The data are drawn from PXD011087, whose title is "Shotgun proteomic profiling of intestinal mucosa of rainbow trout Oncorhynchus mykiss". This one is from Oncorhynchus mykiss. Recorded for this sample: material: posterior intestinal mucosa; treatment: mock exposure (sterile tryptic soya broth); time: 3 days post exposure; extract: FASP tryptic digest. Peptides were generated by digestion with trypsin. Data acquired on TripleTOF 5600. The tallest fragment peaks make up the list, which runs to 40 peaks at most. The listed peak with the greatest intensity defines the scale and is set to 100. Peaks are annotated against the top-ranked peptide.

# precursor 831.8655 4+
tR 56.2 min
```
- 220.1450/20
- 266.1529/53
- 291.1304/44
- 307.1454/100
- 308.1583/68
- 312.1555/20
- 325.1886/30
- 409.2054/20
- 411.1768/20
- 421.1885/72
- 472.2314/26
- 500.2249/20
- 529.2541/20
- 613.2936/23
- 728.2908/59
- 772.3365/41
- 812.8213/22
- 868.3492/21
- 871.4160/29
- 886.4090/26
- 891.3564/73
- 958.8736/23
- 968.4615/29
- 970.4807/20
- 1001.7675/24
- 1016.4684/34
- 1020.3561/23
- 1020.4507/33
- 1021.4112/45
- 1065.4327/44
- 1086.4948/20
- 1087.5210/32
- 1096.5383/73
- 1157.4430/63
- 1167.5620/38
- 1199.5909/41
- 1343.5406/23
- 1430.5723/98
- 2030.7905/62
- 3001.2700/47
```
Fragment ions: 307.1454 y2 +C[Carbamidomethyl]K, 421.1885 y3 +N, 728.2908 y5 +C[Carbamidomethyl]F, 891.3564 y6 +Y, 1157.4430 y8 +HE, 1343.5406 y9 +W, 1430.5723 y10 +S, 812.8213 y12++ +GH, 958.8736 y14++ +YE, 2030.7905 y15 +N, 1065.4327 y16++ +V, 325.1886 b3 +NPI, 1096.5383 b11, 868.3492 y13-H2O++, 308.1583 b3-NH3, 409.2054 b4-NH3, 613.2936 b6-NH3, 3001.2700 b26-NH3, 411.1768 internal HSW
Matches: {"NPITGFGHGTNVVNYEGHSWHEYC[Carbamidomethyl]FNC[Carbamidomethyl]K": 0.90}
Calculated monoisotopic mass: 3323.4302 Da; Precursor mass error: +0.8 ppm; Matched intensity: 60%; Bonds covered: 13 of 27; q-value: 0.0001